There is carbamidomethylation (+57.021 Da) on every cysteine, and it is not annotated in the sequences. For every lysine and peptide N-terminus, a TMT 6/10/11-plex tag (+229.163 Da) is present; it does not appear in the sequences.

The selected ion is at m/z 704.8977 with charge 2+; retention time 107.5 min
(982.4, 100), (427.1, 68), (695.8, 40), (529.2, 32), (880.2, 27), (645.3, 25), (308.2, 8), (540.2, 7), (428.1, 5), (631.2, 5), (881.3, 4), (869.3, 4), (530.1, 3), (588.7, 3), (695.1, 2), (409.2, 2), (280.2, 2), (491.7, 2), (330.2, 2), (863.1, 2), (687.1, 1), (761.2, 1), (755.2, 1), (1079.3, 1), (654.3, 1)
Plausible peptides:
  DAIPENLPPLT - firm, 99%
PTMs: only the fixed ones
Theoretical neutral mass: 1407.7812 Da
Mass error: -0.3 ppm
Explained intensity: 83%
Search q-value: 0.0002
Protein: Albumin (ALB, P02769)
Protein's organism: Bos taurus
Precursor neutral mass: 1407.781 Da
Fragment ions:
427.1 y4
428.1 y4 isotope
529.2 b3
530.1 b3 isotope
540.2 y5
695.8 parent-H2O²⁺
869.3 b6
880.2 y8
881.3 y8 isotope
982.4 b7

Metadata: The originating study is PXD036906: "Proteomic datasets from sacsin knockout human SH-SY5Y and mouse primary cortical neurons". Sampled organism(s): Mus musculus. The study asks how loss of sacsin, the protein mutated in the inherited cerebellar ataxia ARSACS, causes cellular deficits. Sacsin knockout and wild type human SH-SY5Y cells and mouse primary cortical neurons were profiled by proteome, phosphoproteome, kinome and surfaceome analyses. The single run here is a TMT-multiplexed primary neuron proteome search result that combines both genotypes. The digesting enzyme was trypsin. Ion dissociation was performed by CID. MS2 resolution: low (0.5 m/z tolerance).